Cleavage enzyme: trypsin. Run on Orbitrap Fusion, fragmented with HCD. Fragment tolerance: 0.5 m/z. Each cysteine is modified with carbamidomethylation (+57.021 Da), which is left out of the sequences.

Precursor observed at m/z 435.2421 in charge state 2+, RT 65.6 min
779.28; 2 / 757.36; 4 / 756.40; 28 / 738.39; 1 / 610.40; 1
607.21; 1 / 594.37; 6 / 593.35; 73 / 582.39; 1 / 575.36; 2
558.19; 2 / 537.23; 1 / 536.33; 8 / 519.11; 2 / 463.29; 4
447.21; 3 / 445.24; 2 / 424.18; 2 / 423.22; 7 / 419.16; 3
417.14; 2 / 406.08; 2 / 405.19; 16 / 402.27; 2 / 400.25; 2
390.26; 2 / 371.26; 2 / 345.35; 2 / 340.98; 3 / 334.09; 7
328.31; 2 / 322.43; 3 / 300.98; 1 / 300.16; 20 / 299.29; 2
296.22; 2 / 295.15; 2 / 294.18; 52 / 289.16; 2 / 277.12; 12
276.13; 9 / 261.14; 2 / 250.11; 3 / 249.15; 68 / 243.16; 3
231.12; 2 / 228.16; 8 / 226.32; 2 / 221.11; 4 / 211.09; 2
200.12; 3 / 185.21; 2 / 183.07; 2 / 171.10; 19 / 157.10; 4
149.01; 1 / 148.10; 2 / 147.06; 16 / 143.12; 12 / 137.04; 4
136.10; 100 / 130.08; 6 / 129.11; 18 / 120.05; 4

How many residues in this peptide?
Residues: 7.

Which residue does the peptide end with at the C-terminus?
Lysine [K].

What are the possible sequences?
LYGLEFK
Assignment confidence: high, 99%

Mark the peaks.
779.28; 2 ? / 757.36; 4 y6 M+1 / 756.40; 28 y6 / 738.39; 1 ? / 610.40; 1 ?
607.21; 1 ? / 594.37; 6 y5 M+1 / 593.35; 73 y5 / 582.39; 1 ? / 575.36; 2 ?
558.19; 2 ? / 537.23; 1 y4 M+1 / 536.33; 8 y4 / 519.11; 2 ? / 463.29; 4 ?
447.21; 3 b4 / 445.24; 2 ? / 424.18; 2 y3 M+1 / 423.22; 7 y3 / 419.16; 3 ?
417.14; 2 ? / 406.08; 2 y3-H2O M+1 / 405.19; 16 y3-H2O / 402.27; 2 ? / 400.25; 2 ?
390.26; 2 ? / 371.26; 2 ? / 345.35; 2 ? / 340.98; 3 ? / 334.09; 7 b3
328.31; 2 ? / 322.43; 3 ? / 300.98; 1 ? / 300.16; 20 ? / 299.29; 2 ?
296.22; 2 ? / 295.15; 2 ? / 294.18; 52 y2 / 289.16; 2 ? / 277.12; 12 b2
276.13; 9 y2-H2O / 261.14; 2 ? / 250.11; 3 ? / 249.15; 68 a2 / 243.16; 3 ?
231.12; 2 ? / 228.16; 8 ? / 226.32; 2 ? / 221.11; 4 ? / 211.09; 2 ?
200.12; 3 ? / 185.21; 2 ? / 183.07; 2 ? / 171.10; 19 ? / 157.10; 4 ?
149.01; 1 ? / 148.10; 2 ? / 147.06; 16 y1 / 143.12; 12 ? / 137.04; 4 ?
136.10; 100 immonium Y / 130.08; 6 ? / 129.11; 18 y1-H2O / 120.05; 4 immonium F

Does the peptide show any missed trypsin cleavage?
No.

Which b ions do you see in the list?
b2, b3 and b4.

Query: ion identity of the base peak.
The annotation at m/z 136.10 is immonium Y, which stands for the immonium ion of tyrosine.